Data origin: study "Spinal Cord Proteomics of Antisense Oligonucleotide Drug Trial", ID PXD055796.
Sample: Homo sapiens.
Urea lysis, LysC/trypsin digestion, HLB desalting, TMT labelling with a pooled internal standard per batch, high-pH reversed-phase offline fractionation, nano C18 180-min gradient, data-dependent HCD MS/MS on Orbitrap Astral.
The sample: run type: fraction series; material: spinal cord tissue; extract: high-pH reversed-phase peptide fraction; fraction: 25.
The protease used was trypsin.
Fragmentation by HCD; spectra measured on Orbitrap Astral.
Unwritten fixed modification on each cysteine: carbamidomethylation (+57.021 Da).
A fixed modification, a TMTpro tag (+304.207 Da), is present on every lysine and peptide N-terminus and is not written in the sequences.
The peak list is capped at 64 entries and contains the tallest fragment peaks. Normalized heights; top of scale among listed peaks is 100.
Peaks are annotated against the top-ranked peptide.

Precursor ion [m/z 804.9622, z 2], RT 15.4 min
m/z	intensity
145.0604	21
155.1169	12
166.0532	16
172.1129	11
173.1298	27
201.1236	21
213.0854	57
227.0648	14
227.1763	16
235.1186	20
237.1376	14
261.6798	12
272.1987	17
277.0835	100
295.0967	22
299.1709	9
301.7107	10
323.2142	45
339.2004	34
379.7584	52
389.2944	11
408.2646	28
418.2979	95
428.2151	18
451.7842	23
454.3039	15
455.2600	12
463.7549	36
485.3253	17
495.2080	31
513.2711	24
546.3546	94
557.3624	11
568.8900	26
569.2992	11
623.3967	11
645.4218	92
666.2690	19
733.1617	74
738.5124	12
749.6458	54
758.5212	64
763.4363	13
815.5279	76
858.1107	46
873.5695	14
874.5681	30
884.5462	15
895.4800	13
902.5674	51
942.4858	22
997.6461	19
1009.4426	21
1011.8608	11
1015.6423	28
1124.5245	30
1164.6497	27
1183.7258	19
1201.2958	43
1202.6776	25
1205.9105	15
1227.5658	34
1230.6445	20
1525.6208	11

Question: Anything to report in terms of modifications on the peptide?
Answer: Yes, record oxidation on M12.

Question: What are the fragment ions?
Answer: 166.0532 is y1, 295.0967 is y2, 495.2080 is y4, 418.2979 is b1, 546.3546 is b2, 645.4218 is b3, 815.5279 is b5, 902.5674 is b6, 1015.6423 is b7, 277.0835 is y2-H2O, 884.5462 is b6-H2O, 997.6461 is b7-H2O, 1183.7258 is b9-H2O, 874.5681 is a6

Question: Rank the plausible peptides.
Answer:
  IQVLGSLVSLEM[Oxidation] [0.99]

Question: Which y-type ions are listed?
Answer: y1, y2 and y4.

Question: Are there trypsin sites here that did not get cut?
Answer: It has none.

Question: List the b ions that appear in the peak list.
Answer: b1, b2, b3, b5, b6 and b7.

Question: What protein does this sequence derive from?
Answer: Alpha-aminoadipic semialdehyde dehydrogenase (ALDH7A1, P49419), residues 125 to 136.